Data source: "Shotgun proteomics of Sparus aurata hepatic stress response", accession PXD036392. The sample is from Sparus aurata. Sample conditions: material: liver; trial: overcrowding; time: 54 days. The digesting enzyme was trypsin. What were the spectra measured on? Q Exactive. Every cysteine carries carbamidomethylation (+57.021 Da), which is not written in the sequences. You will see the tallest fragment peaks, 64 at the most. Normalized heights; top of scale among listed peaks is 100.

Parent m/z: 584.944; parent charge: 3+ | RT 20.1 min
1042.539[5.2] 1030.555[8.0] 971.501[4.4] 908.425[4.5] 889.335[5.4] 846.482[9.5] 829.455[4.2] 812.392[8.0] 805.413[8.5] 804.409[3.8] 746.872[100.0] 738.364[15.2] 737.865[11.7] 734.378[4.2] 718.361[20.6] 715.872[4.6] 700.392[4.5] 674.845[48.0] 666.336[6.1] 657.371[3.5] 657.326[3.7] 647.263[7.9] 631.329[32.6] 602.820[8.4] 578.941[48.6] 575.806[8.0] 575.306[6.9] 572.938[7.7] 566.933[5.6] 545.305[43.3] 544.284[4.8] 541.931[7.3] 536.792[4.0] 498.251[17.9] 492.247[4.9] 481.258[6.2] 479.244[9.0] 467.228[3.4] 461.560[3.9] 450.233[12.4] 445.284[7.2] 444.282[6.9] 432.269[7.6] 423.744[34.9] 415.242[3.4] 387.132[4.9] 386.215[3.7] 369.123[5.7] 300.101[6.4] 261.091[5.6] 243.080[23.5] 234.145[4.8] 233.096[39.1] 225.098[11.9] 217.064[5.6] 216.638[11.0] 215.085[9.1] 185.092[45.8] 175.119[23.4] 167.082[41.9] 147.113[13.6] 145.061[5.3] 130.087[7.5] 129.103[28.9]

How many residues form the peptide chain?
16 residues long.

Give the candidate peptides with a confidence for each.
EMGSSGDKDTALETRR
Confidence: confident

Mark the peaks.
y1 175.119, y3 432.269, y3++ 216.638, y7 846.482, y7++ 423.744, y8++ 481.258, y9++ 545.305, y10++ 602.820, y11++ 631.329, y12++ 674.845, y13++ 718.361, y13+++ 479.244, y14++ 746.872, y14+++ 498.251, y15++ 812.392, y15+++ 541.931, b2 261.091, y3-NH3 415.242, y4-NH3 544.284, y5-NH3 657.371, y7-NH3 829.455, y9-NH3++ 536.792, y12-NH3++ 666.336, y14-H2O++ 737.865, y14-NH3++ 738.364, b2-H2O 243.080, b3-H2O 300.101, b4-H2O 387.132, b9-H2O 889.335, a2 233.096, p-H2O+++ 578.941, internal-GS 145.061